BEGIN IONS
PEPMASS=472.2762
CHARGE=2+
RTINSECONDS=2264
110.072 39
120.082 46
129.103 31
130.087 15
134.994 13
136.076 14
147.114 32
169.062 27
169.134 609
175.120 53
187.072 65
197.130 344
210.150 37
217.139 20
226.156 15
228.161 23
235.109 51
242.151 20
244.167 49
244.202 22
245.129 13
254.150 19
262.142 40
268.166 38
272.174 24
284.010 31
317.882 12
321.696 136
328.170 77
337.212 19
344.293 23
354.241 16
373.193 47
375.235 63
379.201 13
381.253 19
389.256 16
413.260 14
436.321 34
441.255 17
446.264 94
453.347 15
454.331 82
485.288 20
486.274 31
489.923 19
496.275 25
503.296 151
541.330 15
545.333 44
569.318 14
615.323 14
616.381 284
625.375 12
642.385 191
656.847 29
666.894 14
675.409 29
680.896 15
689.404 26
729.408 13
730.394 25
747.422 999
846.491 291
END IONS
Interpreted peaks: [(175.120, "y1+"), (375.235, "y3+"), (503.296, "y4+"), (616.381, "y5+"), (747.422, "y6+"), (846.491, "y7+"), (197.130, "b2+"), (328.170, "b3+"), (441.255, "b4+"), (569.318, "b5+"), (245.129, "y2-NH3+"), (485.288, "y4-H2O+"), (486.274, "y4-NH3+"), (729.408, "y6-H2O+"), (730.394, "y6-NH3+"), (169.134, "a2+"), (413.260, "a4+"), (242.151, "int. LQ"), (373.193, "int. MLQ")]
Suggested sequence: PVMLQISR
Certainty: confident
Also possible: -
Modified residues: none
Elemental formula: C41H74N12O11S
Error: +6.1 ppm
Cleavages seen: 6 of 7
Measured neutral mass: 942.538 Da
Order taken from the database: I6-S7

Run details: The sample comes from Homo sapiens. For these spectra the fragmentation method was HCD.